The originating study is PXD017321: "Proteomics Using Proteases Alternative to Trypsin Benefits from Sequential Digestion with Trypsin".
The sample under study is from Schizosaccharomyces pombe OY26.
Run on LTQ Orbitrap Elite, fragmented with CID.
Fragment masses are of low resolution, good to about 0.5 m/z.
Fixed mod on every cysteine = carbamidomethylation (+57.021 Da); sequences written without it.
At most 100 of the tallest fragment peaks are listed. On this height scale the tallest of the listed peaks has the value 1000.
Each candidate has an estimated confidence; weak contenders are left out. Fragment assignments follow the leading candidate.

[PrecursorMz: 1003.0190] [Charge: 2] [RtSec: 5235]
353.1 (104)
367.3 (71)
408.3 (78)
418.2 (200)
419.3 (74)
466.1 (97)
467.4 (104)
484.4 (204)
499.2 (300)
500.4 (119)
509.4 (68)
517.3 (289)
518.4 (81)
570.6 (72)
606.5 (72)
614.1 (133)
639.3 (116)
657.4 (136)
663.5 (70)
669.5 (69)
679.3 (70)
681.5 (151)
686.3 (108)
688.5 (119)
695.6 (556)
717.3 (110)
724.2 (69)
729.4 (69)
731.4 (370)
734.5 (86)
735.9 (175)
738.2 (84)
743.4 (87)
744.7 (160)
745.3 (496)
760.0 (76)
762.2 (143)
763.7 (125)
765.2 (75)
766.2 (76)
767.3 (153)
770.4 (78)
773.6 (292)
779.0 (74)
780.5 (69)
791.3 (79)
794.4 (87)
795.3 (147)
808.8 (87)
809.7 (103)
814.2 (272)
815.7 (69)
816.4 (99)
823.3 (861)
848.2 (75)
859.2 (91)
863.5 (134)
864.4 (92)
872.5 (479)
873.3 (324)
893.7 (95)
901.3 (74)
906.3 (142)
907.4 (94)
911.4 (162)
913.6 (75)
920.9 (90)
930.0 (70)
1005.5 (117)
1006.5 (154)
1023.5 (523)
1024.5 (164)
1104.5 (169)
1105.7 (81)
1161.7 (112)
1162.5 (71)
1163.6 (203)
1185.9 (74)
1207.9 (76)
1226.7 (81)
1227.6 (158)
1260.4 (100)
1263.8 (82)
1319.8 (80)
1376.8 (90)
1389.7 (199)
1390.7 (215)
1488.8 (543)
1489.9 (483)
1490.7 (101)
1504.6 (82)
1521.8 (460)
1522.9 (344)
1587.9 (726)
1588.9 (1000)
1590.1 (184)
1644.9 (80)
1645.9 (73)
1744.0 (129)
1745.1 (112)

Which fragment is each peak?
{"y4": 418.2, "y5": 517.3, "y9": 1023.5, "y12 2+": 669.5, "y14": 1521.8, "b5": 484.4, "b9": 911.4, "b12": 1226.7, "b13": 1389.7, "b13 2+": 695.6, "b14": 1488.8, "b15": 1587.9, "b15 2+": 794.4, "b16": 1644.9, "b16 2+": 823.3, "b17": 1744.0, "b17 2+": 872.5, "y5-H2O": 499.2, "y9-H2O": 1005.5, "y9-NH3": 1006.5, "y4 13C": 419.3, "y5-H2O 13C": 500.4, "y5 13C": 518.4, "y9 13C": 1024.5, "b13 13C": 1390.7, "b14 13C": 1489.9, "y14 13C": 1522.9, "b16 13C": 1645.9, "b17 13C": 1745.1}

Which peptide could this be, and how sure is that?
- VIISAPSKDAPM(+15.99)YVVGVNE | 98%

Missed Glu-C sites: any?
No missed sites.

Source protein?
Glyceraldehyde-3-phosphate dehydrogenase 1 (tdh1, P78958), residues 119 to 137.